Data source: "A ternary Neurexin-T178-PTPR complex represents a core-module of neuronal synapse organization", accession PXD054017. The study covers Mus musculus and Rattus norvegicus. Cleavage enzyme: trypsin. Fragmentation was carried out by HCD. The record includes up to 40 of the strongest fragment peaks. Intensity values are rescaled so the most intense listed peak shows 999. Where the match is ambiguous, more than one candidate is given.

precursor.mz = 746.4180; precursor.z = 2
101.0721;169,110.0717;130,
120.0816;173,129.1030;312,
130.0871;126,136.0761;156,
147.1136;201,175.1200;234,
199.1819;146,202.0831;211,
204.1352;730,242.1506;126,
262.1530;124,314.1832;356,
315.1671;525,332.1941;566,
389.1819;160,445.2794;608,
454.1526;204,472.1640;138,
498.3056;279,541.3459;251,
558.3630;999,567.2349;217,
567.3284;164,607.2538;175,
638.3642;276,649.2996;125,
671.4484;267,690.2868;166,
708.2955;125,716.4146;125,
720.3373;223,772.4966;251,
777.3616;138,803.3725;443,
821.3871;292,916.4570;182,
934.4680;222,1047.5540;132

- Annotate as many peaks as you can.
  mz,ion
147.11,y1+ +K
204.14,y2+ +G
332.19,y3+ +Q
445.28,y4+ +L
558.36,y5+ +L
671.45,y6+ +I
772.50,y7+ +T
498.31,b4+
649.30,b5+ +C[Trioxidation]
720.34,b6+ +A
821.39,b7+ +T
934.47,b8+ +I
1047.55,b9+ +L
129.10,y1-H2O+
130.09,y1-NH3+
314.18,y3-H2O+
315.17,y3-NH3+
803.37,b7-H2O+
916.46,b8-H2O+
199.18,a2+
242.15,int LQ
101.07,imm Q

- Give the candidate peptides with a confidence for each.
  ILDRC[Trioxidation]ATILLQGK - 85%

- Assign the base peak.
  mz=558.3630; ion=y5+; description=the last 5 residues (LLQGK), charge 1+

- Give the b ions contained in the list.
  b4, b5, b6, b7, b8 and b9.

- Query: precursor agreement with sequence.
  The calculated m/z is 746.4136, so the error is +5.9 ppm.